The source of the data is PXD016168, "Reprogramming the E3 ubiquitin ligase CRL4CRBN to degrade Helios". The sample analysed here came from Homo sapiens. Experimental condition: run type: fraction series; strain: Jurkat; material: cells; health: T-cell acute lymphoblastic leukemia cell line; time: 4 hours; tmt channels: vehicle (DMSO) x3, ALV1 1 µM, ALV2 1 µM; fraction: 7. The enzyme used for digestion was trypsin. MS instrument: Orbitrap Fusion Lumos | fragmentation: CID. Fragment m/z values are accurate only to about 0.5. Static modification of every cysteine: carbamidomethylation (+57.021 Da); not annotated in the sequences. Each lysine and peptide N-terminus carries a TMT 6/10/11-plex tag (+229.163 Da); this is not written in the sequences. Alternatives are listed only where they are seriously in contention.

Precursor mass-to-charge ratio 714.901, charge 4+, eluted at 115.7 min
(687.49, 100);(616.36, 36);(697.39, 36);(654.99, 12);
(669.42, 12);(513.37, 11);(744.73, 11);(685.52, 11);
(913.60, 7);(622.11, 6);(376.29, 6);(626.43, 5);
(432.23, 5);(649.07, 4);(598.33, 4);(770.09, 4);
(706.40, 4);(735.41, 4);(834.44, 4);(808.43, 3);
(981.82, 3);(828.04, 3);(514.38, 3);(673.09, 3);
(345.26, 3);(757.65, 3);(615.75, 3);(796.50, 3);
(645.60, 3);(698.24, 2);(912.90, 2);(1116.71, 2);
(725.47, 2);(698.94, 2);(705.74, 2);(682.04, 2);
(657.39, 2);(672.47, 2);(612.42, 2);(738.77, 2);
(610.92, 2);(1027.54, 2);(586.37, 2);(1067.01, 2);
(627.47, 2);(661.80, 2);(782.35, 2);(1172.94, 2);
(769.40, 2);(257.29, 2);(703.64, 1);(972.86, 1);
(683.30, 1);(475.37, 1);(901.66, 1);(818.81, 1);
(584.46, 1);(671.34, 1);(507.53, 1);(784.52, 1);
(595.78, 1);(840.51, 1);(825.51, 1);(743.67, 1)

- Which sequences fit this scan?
  * LQLEAENYEGHTPLHVAVIHK, 99%

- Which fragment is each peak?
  {"376.29": "y1", "513.37": "y2", "626.43": "y3", "725.47": "y4", "796.50": "y5", "622.11": "y9^2", "672.47": "y10^2", "913.60": "b6", "757.65": "b11^2", "912.90": "b14^2", "981.82": "b15^2", "654.99": "b15^3", "744.73": "b18^3", "685.52": "a4", "514.38": "y2 M+1", "627.47": "y3 M+1"}

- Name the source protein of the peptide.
  NF-kappa-B inhibitor beta (NFKBIB, Q15653), residues 198 to 218.

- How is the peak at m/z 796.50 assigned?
  The annotation at m/z 796.50 is y5, which stands for the last 5 residues (AVIHK), charge 1+.